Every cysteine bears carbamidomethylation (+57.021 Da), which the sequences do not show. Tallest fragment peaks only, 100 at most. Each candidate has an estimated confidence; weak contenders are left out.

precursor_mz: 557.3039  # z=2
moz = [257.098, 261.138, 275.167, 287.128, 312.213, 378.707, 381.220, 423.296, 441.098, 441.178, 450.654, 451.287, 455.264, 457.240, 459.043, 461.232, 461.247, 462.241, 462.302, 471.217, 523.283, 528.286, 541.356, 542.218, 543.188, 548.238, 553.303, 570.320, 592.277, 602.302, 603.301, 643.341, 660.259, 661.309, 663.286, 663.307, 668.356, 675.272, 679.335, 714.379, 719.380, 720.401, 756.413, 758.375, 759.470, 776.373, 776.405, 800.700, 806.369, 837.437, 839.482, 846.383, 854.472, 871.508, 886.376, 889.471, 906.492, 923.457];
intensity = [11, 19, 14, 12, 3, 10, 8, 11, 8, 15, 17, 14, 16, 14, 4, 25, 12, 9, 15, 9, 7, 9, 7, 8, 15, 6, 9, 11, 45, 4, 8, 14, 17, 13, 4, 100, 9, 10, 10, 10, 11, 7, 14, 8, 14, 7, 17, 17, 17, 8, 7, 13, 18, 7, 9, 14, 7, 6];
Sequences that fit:
* (pyro)-QIIIAMGEGAK 99%
Modified residues: cyclisation to pyroglutamate on the N-terminus
Elemental formula: C49H84N12O15S
Error: +2.9 ppm
Matched intensity: 32%
Bonds covered: 6 of 10
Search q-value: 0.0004
Source protein: Thioredoxin reductase (CCNA_03013, A0A0H3CAI8)
Position in protein: 496-506
Organism: Caulobacter vibrioides
Measured neutral mass: 1112.593 Da
Order not fixed by the main ion series: Q1-I2, G7-E8, G9-K11
Fragment matches:
y3+ 275.167
a4+ 423.296
b4+ 451.287
y5+ 461.232
y6+ 592.277
y7+ 663.307
y8-H2O+ 758.375
y8+ 776.405
y9+ 889.471

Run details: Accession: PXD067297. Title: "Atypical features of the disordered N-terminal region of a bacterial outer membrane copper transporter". Sample from Caulobacter vibrioides NA1000. Conditions of this sample: strain: NA1000; medium: PYE. Peptides were produced with trypsin as the protease. The mass spectrometer was timsTOF Pro.